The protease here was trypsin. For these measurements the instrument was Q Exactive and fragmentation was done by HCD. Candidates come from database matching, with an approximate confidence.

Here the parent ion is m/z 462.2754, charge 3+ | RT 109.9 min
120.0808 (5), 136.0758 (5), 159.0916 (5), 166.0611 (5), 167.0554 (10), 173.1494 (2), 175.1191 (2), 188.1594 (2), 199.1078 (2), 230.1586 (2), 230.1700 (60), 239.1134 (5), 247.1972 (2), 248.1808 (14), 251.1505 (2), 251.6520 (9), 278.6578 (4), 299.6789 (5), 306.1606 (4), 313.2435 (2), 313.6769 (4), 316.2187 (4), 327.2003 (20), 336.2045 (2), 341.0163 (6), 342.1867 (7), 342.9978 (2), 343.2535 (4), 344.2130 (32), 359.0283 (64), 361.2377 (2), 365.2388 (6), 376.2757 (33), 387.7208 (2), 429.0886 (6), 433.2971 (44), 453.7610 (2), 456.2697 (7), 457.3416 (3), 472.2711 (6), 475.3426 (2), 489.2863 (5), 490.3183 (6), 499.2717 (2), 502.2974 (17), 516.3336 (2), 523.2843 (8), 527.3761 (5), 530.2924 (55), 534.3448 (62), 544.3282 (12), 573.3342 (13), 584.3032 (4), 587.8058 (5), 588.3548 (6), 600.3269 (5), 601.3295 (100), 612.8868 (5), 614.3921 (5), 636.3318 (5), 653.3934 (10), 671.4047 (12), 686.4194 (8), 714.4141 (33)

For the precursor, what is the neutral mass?
1383.804 Da, where the mass equals 3 times (m/z − 1.00728).

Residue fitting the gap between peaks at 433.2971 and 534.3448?
Observed 101.0477, residue mass 101.0477, matched to threonine (T).

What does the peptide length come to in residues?
Residues: 8.

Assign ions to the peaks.
b3+ 601.3295; y3+ 534.3448; tag ion 230.1700; b2+ 530.2924; y2+ 433.2971; b4+ 714.4141; y1+ 376.2757; b1+ 344.2130; y4-H2O++ 327.2003; a2+ 502.2974; a3+ 573.3342; y4+ 671.4047; y4-H2O+ 653.3934; a4+ 686.4194; parent-H2O+++ 456.2697; immonium W 159.0916; int(HT) 239.1134; b3-NH3+ 584.3032; a1+ 316.2187; y3-H2O+ 516.3336; int(IH) 251.1505; y4++ 336.2045

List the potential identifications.
[+229.1629]-NWAIHTGK[+229.1629]
Match confidence: near certain, 99%